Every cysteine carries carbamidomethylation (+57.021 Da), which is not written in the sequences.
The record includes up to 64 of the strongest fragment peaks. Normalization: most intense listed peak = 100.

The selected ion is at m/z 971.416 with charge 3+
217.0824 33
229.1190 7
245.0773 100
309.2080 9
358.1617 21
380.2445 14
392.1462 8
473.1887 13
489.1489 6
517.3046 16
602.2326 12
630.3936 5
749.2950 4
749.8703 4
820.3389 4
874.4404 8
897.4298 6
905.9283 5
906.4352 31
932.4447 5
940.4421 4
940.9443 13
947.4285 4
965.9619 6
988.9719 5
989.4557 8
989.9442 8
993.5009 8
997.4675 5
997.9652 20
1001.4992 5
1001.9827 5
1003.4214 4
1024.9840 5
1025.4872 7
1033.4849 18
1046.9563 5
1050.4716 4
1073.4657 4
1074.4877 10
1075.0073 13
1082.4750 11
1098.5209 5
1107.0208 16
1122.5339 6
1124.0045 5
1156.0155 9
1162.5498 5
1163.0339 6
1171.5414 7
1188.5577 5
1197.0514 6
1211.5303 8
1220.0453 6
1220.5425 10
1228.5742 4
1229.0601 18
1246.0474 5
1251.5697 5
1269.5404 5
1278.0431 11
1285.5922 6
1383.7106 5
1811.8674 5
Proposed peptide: DEIDEFANS[Phospho]PSEDK[Label:2H(4)]EESM[Oxidation]EIHATGK[Label:2H(4)]
Assignment confidence: firm, 98%
Alternatives: nothing close
Mods: phosphorylation on S9, a SILAC label on K14, oxidation on M18 and a SILAC label on K25; Chemical formula: C116H171[2H]8N30O53PS; Calculated mass: 2911.2194 Da; Explained intensity: 76%; From protein: Chromodomain-helicase-DNA-binding protein 7 (CHD7, Q9P2D1); Location: 1866-1890; Protein's organism: Homo sapiens; Observed mass: 2911.226 Da
Peak identities:
217.0824 33 a2
229.1190 7 internal-ID
245.0773 100 b2
309.2080 9 y3
358.1617 21 b3
380.2445 14 y4
392.1462 8 internal-DEF
473.1887 13 b4
489.1489 6 unassigned
517.3046 16 y5
602.2326 12 b5
630.3936 5 y6
749.2950 4 b6
749.8703 4 y13++
820.3389 4 b7
874.4404 8 y16-CH4SO++
897.4298 6 y16-H2O++
905.9283 5 unassigned
906.4352 31 y16++
932.4447 5 unassigned
940.4421 4 unassigned
940.9443 13 y17-H3PO4++
947.4285 4 unassigned
965.9619 6 unassigned
988.9719 5 unassigned
989.4557 8 unassigned
989.9442 8 unassigned
993.5009 8 y9
997.4675 5 unassigned
997.9652 20 y18-H3PO4++
1001.4992 5 unassigned
1001.9827 5 unassigned
1003.4214 4 unassigned
1024.9840 5 unassigned
1025.4872 7 unassigned
1033.4849 18 y19-H3PO4++
1046.9563 5 y18++
1050.4716 4 y19-CH4SO++
1073.4657 4 y19-H2O++
1074.4877 10 unassigned
1075.0073 13 unassigned
1082.4750 11 y19++
1098.5209 5 unassigned
1107.0208 16 y20-H3PO4++
1122.5339 6 y10
1124.0045 5 y20-CH4SO++
1156.0155 9 y20++
1162.5498 5 unassigned
1163.0339 6 unassigned
1171.5414 7 y21-H3PO4++
1188.5577 5 unassigned
1197.0514 6 unassigned
1211.5303 8 y21-H2O++
1220.0453 6 unassigned
1220.5425 10 unassigned
1228.5742 4 unassigned
1229.0601 18 y22-H3PO4++
1246.0474 5 y22-CH4SO++
1251.5697 5 unassigned
1269.5404 5 y22-NH3++
1278.0431 11 y22++
1285.5922 6 y23-H3PO4++
1383.7106 5 y12
1811.8674 5 y16

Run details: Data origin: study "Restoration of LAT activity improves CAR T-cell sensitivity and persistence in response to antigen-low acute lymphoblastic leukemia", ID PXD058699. Sample from Homo sapiens. Enzyme: trypsin. The instrument in this experiment was Q Exactive HF-X; ions were fragmented by HCD.